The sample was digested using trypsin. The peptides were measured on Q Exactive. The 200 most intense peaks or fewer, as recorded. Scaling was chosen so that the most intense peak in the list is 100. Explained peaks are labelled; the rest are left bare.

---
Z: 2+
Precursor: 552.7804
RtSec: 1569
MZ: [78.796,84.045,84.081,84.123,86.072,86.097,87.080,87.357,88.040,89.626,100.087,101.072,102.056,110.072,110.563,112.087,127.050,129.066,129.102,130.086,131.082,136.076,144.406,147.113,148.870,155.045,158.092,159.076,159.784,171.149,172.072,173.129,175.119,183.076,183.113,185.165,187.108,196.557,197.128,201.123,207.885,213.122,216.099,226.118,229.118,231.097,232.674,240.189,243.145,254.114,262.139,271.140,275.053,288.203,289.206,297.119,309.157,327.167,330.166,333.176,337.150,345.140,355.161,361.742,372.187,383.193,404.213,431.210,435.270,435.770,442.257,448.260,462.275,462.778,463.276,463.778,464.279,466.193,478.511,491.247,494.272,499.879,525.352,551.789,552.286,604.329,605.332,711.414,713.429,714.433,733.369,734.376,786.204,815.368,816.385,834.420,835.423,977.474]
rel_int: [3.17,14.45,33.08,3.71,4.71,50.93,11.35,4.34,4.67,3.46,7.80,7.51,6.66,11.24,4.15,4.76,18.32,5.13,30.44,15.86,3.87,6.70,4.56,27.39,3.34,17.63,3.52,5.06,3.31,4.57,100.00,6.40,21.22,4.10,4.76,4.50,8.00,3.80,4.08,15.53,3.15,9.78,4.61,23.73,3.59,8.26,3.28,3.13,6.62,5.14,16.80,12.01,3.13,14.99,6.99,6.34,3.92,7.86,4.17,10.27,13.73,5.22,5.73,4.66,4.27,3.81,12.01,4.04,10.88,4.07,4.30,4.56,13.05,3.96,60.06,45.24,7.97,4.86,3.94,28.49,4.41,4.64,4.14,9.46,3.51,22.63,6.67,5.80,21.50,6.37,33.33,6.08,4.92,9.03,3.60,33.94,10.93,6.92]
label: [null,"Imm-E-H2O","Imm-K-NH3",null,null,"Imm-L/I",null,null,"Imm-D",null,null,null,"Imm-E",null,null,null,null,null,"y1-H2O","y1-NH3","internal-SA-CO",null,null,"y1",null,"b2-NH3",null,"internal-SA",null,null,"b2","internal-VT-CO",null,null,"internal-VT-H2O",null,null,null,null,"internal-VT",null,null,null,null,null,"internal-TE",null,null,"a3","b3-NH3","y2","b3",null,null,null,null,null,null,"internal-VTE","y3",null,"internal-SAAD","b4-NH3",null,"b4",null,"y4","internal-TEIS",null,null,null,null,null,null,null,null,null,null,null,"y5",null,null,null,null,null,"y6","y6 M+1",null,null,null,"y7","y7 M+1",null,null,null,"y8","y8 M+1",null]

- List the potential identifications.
  GNVTEISAADK
Match probability: 0.99

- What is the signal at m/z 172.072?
  m/z 172.072 is identified as b2, representing the first 2 residues (GN), charge 1+.

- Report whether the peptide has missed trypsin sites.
  There are none.

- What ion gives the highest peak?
  m/z 172.072 represents b2, namely the first 2 residues (GN), charge 1+.

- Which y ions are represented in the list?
  y1, y2, y3, y4, y5, y6, y7 and y8.